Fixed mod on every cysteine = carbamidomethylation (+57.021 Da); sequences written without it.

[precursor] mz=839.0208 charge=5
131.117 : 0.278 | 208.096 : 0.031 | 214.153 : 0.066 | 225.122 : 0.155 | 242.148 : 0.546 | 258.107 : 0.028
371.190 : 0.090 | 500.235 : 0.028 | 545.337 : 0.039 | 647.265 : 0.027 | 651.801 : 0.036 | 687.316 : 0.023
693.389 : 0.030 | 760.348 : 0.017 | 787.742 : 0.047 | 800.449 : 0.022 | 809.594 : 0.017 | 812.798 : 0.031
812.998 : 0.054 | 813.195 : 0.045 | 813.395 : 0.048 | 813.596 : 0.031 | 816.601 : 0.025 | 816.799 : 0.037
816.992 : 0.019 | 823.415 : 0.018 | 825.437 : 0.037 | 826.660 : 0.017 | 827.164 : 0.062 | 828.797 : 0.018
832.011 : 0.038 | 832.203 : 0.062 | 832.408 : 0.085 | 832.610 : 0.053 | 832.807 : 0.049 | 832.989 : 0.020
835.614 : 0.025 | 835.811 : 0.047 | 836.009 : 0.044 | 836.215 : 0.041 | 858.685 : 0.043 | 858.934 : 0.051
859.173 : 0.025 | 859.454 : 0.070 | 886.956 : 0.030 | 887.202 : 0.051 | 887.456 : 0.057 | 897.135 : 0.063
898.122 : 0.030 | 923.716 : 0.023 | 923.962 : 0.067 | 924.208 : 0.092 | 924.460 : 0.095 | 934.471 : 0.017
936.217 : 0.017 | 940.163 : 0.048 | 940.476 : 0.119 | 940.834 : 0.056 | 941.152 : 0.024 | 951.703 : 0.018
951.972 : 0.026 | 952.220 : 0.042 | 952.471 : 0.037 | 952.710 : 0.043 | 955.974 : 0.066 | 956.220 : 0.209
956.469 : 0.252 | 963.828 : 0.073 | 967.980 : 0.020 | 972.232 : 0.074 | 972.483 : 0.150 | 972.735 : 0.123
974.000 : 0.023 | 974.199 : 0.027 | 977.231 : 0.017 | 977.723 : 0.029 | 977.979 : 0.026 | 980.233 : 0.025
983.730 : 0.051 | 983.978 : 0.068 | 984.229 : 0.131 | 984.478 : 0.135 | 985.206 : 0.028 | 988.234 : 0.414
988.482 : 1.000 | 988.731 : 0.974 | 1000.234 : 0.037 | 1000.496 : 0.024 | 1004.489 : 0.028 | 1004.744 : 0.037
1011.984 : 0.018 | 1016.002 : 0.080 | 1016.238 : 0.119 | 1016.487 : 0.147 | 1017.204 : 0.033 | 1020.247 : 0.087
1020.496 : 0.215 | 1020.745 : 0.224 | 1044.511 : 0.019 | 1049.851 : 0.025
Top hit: LQEEM[+15.9949]LQREEAENTLQSFRQDVDNASLARLDLERK
Confidence: 90%
Next best: none
Modified residues: oxidation on M5
Formula: C174H288N54O64S
Precursor mass error: +0.3 ppm
Cleavages seen: 14 of 34
Source protein: Vimentin (VIM, P08670)
Residues: 189-223
Species: Homo sapiens
Measured neutral mass: 4190.068 Da
Order not shown by the fragments: L1-Q2, Q7-R8, N13-T14, Q16-D21, V22-D23, N24-D31, L32-K35
Marked peaks:
y4	545.337
y12^2	693.389
y14^2	800.449
y20^3	787.742
y21^3	825.437
y23^3	897.135
y25^3	963.828
y27^3	1049.851
b2	242.148
b3	371.190
b4	500.235
b5	647.265
b6	760.348
b8	1044.511
b10^2	651.801
b11^2	687.316
b2-NH3	225.122
a2	214.153
precursor-NH3^5	835.614
precursor-NH3^5 iso1	835.811
precursor-NH3^5 iso2	836.009
precursor-NH3^5 iso3	836.215

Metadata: The sample under study is from Homo sapiens. Digestion: trypsin. These are HCD spectra.